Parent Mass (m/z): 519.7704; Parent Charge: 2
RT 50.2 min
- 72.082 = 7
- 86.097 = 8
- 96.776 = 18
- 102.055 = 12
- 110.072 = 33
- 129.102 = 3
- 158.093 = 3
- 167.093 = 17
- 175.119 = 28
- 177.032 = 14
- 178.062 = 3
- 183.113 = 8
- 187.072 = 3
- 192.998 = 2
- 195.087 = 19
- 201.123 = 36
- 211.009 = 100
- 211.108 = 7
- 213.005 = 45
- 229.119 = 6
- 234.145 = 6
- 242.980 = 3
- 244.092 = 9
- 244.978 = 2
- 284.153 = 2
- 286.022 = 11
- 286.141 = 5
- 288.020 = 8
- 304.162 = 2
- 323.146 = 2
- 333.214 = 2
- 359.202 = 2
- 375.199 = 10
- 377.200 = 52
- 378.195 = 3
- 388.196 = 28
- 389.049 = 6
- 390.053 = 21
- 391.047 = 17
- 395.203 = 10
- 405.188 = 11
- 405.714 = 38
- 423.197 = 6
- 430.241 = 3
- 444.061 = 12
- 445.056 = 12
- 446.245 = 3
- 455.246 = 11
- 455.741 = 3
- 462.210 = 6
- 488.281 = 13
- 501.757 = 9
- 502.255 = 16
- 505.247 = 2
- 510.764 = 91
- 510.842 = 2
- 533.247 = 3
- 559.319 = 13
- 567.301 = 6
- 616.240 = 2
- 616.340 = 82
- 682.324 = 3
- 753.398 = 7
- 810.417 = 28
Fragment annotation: 175.119 -> y1 | 304.162 -> y2 | 375.199 -> y3 | 488.281 -> y4 | 559.319 -> y5 | 616.340 -> y6 | 753.398 -> y7 | 377.200 -> y7 2+ | 810.417 -> y8 | 405.714 -> y8 2+ | 455.246 -> y9 2+ | 229.119 -> b2 | 286.141 -> b3 | 423.197 -> b4 | 158.093 -> y1-NH3 | 446.245 -> y9-H2O 2+ | 211.108 -> b2-H2O | 405.188 -> b4-H2O | 462.210 -> b5-H2O | 533.247 -> b6-H2O | 102.055 -> a1 | 201.123 -> a2 | 395.203 -> a4 | 510.764 -> precursor-H2O 2+ | 167.093 -> GH-CO internal | 195.087 -> GH internal | 323.146 -> GHGA internal | 72.082 -> imm(V) | 86.097 -> imm(L/I) | 110.072 -> imm(H) | 455.741 -> y9 2+ M+1
Best candidate: EVGHGALAER - confident
Theoretical neutral mass: 1037.5254 Da | Neutral mass: 1037.526 Da | Order taken from the database: none

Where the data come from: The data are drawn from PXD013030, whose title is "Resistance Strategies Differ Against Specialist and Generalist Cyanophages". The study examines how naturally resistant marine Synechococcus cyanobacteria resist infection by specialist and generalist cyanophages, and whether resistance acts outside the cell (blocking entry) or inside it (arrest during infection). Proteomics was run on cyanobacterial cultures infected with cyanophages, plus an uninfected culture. Sample details: organism: Synechococcus; treatment: cyanophage infection. The proteins underwent trypsin digestion. Mass spectrometer: Q Exactive. Fragmentation method: HCD.